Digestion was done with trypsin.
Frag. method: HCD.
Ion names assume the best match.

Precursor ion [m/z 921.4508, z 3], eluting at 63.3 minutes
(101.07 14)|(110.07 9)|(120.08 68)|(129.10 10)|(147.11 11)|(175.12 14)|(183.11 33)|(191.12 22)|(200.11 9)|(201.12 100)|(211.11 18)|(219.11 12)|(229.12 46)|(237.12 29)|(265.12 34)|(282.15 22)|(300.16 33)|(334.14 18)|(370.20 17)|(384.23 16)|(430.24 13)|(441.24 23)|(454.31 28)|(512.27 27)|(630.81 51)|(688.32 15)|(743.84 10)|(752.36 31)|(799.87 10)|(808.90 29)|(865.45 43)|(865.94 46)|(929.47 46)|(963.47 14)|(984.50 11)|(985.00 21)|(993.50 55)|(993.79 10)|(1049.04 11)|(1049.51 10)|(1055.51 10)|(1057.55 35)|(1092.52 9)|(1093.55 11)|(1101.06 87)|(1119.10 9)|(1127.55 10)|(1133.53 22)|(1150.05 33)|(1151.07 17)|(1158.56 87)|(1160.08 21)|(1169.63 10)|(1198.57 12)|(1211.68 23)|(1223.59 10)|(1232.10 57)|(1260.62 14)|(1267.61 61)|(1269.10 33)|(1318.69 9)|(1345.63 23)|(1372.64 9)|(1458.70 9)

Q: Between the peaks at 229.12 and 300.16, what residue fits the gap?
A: The peaks are 71.04 apart, matching alanine (A) with residue mass 71.04.

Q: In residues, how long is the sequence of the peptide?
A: Number of residues: 23.

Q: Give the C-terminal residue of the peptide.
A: R (arginine).

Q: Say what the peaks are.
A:
- 175.12: y1 +R
- 1260.62: y10
- 630.81: y10^2+
- 688.32: y11^2+ +D
- 752.36: y12^2+ +Q
- 808.90: y13^2+ +I
- 865.45: y14^2+ +L
- 929.47: y15^2+ +Q
- 993.50: y16^2+ +Q
- 1057.55: y17^2+ +Q
- 1101.06: y18^2+ +S
- 1158.56: y19^2+ +D
- 1232.10: y20^2+ +F
- 1267.61: y21^2+ +A
- 229.12: b2 +EV
- 300.16: b3 +A
- 743.84: y12-17^2+
- 984.50: y16-18^2+
- 985.00: y16-17^2+
- 1092.52: y18-17^2+
- 1150.05: y19-17^2+
- 1223.59: y20-17^2+
- 211.11: b2-18
- 282.15: b3-18
- 201.12: a2
- 191.12: int(AF-28)
- 219.11: int(AF)
- 334.14: int(AFD)
- 101.07: imm. Q
- 120.08: imm. F

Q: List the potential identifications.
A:
  EVAFDSQQQLIQDVREENEELSR (confident)

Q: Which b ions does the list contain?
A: b2 and b3.

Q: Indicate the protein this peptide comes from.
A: Nuclear control of ATPase protein 2 (NCA2, Q12374), residues 24 to 46.